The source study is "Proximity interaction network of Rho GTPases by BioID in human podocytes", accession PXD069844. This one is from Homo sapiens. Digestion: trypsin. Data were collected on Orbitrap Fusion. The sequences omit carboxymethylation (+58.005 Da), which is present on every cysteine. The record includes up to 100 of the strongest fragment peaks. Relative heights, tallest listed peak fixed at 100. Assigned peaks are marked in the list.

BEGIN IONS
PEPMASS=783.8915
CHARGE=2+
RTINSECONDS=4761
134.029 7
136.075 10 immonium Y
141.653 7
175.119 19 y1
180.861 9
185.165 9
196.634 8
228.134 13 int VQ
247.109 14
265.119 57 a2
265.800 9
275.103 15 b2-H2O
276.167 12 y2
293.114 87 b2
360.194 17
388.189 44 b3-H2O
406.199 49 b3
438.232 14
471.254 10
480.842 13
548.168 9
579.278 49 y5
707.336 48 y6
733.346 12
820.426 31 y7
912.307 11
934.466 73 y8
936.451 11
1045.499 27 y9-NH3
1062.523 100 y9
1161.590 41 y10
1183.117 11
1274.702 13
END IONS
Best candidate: EYLVQNLQSSETR (prob. 99%)
Formula: C66H107N19O25
Precursor error: -0.1 ppm
Share of listed intensity explained: 78%
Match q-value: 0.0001
Source protein: Limbin (EVC2, Q86UK5)
Residues: 596-608
Species: Homo sapiens
Observed mass: 1565.768 Da